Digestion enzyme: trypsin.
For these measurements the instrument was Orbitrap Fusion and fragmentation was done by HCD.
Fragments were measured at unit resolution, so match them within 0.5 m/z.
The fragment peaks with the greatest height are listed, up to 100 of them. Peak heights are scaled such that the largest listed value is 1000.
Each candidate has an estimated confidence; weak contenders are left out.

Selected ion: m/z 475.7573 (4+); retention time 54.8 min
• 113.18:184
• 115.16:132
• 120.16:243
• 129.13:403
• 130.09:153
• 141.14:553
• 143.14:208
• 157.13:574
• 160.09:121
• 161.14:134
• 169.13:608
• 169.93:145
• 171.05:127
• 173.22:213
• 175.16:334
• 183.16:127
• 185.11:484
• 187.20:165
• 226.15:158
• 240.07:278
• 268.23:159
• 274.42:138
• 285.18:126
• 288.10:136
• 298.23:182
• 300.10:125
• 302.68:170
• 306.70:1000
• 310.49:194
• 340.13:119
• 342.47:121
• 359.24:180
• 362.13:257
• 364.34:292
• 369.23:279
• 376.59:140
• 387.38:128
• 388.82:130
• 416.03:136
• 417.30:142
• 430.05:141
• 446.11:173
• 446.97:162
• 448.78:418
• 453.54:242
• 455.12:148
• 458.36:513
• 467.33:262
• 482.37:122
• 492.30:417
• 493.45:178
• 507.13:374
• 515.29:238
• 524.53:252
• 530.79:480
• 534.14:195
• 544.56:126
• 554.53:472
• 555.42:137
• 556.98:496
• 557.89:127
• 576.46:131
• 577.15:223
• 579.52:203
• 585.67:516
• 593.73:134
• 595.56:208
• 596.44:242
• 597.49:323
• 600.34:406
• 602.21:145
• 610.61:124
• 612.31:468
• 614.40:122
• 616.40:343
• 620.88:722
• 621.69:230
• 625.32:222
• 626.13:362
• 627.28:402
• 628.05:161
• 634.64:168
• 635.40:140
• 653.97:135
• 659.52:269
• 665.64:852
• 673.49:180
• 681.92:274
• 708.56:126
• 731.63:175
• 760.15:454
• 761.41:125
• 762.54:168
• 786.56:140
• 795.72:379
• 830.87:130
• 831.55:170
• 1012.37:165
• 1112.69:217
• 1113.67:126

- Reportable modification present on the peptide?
  Negative.

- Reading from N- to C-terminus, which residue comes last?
  R, arginine.

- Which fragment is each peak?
  - 120.16: imm. F
- 141.14: a2
- 157.13: y1-H2O
- 169.13: b2
- 175.16: y1
- 240.07: b3
- 288.10: y2
- 417.30: y3-H2O or y10+++
- 448.78: y7++
- 492.30: y4
- 493.45: y4 isotope
- 507.13: y13+++
- 530.79: y14+++
- 554.53: y15+++
- 556.98: y9++
- 576.46: b12++
- 625.32: y10++
- 681.92: y11++
- 731.63: y12++
- 760.15: y13++
- 795.72: y14++
- 1112.69: y9
- 1113.67: y9 isotope

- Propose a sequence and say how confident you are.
  - APAAAGVIHTDFEKGFIR (confidence 99%)

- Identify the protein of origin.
  Ribosome-binding ATPase YchF (ychF, A0AAX3W8B4), residues 303 to 320 (not unique: other genes encoding it, 1).